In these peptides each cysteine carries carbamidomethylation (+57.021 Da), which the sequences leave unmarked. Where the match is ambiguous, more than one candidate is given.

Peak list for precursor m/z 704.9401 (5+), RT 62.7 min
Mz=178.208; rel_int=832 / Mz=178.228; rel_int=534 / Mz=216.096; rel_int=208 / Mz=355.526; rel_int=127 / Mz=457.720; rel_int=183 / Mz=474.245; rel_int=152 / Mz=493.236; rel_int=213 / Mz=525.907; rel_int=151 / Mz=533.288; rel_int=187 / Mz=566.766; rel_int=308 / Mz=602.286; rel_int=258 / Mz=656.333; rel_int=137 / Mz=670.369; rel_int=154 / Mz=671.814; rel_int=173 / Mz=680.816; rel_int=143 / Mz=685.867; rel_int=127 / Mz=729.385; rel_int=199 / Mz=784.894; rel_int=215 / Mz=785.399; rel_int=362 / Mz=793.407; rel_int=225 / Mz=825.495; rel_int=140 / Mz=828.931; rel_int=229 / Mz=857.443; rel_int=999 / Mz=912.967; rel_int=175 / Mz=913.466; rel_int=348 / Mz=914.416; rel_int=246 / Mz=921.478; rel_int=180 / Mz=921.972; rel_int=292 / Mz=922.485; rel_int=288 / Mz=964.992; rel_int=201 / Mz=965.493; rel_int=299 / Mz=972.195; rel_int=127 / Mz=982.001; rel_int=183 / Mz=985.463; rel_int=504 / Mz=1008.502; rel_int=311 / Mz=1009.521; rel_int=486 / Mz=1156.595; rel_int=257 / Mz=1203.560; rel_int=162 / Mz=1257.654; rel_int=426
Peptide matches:
1. LQREEEEAFASSQSSQGAQSLTFSK(gg)FEEKK (moderate, 70%)
2. LQREEEEAFASSQSSQGAQSLTFSKFEEK(gg)K (very low, 25%)
The peaks do not settle the modification site.
Taxon: Homo sapiens
Peak identities for the leading candidate:
int. SQ: 216.10
b7++: 457.72
b8++: 493.24
y4: 533.29
b9++: 566.77
b10++: 602.29
b5: 656.33
b12-NH3++: 680.82
y10++: 685.87
y11++: 729.39
y12-NH3++: 784.89
y12-NH3++ isotope: 785.40
y12++: 793.41
y13++: 828.93
y14++: 857.44
y15-NH3++: 912.97
y15-NH3++ isotope: 913.47
b7: 914.42
y15++: 921.48
y15++ isotope: 921.97
y6: 922.49
y16++: 964.99
y16++ isotope: 965.49
b8: 985.46
y17++: 1008.50
y7: 1009.52
y8: 1156.60
b10: 1203.56
y9: 1257.65

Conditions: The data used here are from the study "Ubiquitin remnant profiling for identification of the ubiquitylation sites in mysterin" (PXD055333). Species sampled: Homo sapiens. The sample: strain: HEK293T; material: cells; genotype: mysterin ATPase mutant (K2426A/K2775A) overexpression; extract: K-ε-GG ubiquitin remnant peptide enrichment. Digestion: trypsin. Note that the data were acquired on Orbitrap Fusion Lumos with HCD fragmentation.